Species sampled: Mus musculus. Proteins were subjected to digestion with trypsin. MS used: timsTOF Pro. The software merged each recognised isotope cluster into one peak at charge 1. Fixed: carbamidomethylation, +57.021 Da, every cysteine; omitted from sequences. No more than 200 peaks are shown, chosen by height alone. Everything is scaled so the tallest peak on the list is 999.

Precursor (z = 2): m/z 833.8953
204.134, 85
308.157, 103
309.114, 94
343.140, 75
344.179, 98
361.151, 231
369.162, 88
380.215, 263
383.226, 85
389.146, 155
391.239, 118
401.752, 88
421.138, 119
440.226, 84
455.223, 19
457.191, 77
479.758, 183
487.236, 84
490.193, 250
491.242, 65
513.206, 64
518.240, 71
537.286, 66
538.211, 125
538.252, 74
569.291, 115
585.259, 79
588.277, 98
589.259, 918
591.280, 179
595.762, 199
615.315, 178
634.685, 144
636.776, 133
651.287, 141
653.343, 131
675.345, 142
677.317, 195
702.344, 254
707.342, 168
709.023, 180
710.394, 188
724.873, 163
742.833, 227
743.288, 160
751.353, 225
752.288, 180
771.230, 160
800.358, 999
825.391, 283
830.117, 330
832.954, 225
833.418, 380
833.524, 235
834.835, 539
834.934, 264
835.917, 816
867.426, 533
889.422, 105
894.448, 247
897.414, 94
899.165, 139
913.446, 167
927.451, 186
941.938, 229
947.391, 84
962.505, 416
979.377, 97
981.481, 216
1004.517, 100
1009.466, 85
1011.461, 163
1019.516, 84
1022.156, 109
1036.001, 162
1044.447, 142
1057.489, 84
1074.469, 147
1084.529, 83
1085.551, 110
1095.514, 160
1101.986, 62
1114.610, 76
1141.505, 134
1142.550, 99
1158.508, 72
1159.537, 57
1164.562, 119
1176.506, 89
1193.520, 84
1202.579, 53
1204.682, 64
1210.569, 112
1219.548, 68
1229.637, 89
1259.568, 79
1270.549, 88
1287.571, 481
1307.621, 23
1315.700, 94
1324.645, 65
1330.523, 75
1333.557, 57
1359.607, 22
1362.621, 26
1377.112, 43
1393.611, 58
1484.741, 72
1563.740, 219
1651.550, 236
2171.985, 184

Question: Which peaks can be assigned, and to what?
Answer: b7 (800.36), b5 (589.26), y6 (867.43), b11 (1287.57), prec-NH3++ (825.39), y2 (380.22), internal-PNFEK[hydroxyisobutyryl] (702.34), internal-TCID (490.19), b3 (361.15), b12-NH3++ (742.83), b12++ (751.35), y7 (981.48), b9 (1011.46), internal-CID (389.15), b10-NH3 (1141.51), y9-H2O++ (588.28), b8 (897.41), y9-NH3 (1176.51), b11-NH3 (1270.55), a11 (1259.57), b3-H2O (343.14), b10 (1158.51), y7++ (491.24)

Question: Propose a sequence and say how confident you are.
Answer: VTCIDPNPNFEK[hydroxyisobutyryl]F (probable)